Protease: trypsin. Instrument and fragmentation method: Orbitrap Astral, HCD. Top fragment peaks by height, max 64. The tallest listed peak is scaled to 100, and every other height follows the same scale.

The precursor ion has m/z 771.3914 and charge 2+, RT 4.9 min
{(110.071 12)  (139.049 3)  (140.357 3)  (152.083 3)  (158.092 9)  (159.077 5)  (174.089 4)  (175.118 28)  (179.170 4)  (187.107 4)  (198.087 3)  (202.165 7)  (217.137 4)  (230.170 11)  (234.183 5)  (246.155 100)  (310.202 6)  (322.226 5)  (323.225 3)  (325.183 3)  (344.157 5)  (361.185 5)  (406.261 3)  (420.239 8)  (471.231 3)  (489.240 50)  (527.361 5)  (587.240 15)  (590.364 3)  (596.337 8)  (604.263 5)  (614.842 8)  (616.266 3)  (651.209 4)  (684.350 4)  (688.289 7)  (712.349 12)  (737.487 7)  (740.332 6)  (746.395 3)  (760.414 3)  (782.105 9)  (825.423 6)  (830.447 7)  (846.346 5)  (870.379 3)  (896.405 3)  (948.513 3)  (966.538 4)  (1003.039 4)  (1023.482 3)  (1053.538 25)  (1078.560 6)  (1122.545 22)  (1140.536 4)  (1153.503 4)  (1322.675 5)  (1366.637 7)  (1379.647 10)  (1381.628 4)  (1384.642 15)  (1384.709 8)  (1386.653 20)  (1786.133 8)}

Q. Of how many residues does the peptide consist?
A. Its length is 10 residues.

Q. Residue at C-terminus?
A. The residue is arginine (R).

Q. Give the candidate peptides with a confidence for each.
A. [TMTpro]-DYELIDQDAR (confidence 99%)

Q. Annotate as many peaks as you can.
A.
y_2	246.155
y_4	489.240
y_1	175.118
b_6	1053.538
y_9	1122.545
y_5-NH3	587.240
b_3	712.349
y_1-NH3	158.092
b_1	420.239
y_7	830.447
b_4	825.423
y_3	361.185
y_5	604.263
y_3-NH3	344.157
a_3	684.350
y_4-H2O	471.231

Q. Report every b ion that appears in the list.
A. b1, b3, b4 and b6.

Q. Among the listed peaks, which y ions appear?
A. y1, y2, y3, y4, y5, y7 and y9.

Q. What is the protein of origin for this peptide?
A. Annexin A2 (ANXA2, P07355), residues 187 to 196.